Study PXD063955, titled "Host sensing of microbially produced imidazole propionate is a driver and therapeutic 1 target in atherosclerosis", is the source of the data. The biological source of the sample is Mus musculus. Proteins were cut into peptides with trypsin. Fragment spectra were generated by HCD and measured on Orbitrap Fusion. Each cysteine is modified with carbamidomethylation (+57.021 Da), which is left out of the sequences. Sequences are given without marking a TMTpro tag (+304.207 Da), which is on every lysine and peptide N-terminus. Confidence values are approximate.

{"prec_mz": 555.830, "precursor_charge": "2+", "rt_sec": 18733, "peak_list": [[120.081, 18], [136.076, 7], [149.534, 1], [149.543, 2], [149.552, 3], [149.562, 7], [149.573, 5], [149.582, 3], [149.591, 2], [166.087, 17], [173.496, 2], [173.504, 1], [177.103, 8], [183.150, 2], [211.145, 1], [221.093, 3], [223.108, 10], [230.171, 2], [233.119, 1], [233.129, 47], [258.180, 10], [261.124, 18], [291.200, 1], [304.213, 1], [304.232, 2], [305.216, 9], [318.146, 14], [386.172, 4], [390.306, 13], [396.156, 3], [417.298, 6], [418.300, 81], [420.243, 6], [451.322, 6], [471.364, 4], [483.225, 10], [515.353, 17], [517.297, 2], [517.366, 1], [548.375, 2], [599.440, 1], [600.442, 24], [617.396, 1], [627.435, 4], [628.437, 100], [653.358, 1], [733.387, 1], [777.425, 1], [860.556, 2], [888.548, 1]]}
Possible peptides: {"LPLPYGF": "probable, 95%"}
Calculated monoisotopic mass: 1109.6446 Da
Explained intensity: 82%
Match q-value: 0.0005
Measured neutral mass: 1109.645 Da
Annotation: 166.087: y1, 223.108: y2, 386.172: y3, 483.225: y4, 418.300: b1, 515.353: b2, 628.437: b3, 888.548: b5, 390.306: a1, 600.442: a3, 860.556: a5, 183.150: PL-CO internal, 211.145: PL internal, 221.093: YG internal, 233.129: PY-CO internal, 261.124: PY internal, 318.146: PYG internal, 120.081: immonium F, 136.076: immonium Y, 305.216: cleaved tag